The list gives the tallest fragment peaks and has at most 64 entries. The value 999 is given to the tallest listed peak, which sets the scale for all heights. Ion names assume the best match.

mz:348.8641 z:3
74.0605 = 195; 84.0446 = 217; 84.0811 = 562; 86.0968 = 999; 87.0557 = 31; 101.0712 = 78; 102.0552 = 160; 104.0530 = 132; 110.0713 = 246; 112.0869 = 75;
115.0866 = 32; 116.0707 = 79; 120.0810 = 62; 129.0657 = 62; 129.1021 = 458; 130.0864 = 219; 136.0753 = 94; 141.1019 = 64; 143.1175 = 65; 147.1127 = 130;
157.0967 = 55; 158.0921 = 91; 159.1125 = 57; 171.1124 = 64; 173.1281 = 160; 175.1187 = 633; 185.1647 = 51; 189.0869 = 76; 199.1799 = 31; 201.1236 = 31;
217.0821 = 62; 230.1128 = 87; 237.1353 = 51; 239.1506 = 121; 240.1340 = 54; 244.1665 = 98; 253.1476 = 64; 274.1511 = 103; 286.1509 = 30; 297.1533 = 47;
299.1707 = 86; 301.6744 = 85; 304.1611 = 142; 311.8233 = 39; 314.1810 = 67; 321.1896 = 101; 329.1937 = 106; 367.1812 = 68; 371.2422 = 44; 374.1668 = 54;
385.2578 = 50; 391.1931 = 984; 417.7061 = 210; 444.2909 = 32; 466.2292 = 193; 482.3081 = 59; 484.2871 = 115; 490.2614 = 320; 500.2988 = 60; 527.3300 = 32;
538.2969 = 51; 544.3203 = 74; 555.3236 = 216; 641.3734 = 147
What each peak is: y1 +R (175.1187); y2 +E (304.1611); y3 +S (391.1931); y4 +V (490.2614); b3 +KQG (314.1810); b5 +LG (484.2871); b6 +A (555.3236); y1-NH3 (158.0921); y2-H2O (286.1509); y3-NH3 (374.1668); b2-H2O (239.1506); b2-NH3 (240.1340); b2-H2O++ (120.0810); b3-NH3 (297.1533); b6-NH3 (538.2969); a6 (527.3300); internal GA (129.0657); internal GL-CO (143.1175); internal GL (171.1124); internal SE-CO (189.0869); internal SE (217.0821); internal QGL (299.1707); immonium E-H2O (84.0446); immonium K-NH3 (84.0811); immonium L/I (86.0968); immonium Q (101.0712); immonium E (102.0552); immonium R-NH3 (112.0869)
Peptide: KQGLGAVSER
Assignment confidence: firm
Molecular formula: C43H77N15O15
Mass error: -1.8 ppm
Explained intensity: 60%
Bond coverage: 6 of 9
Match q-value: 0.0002
Organism: Mytilus edulis
Measured neutral mass: 1043.570 Da
Residues the ladder does not order: K1-G3, L4-G5

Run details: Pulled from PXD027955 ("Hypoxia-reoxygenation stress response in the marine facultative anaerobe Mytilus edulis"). The sample is from Mytilus edulis. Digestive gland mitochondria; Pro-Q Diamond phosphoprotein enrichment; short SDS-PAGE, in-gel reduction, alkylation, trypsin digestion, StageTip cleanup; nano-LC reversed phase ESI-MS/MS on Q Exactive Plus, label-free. Recorded for this sample: material: digestive gland mitochondria; extract: phosphoprotein enrichment; treatment: normoxic control. enzyme=trypsin.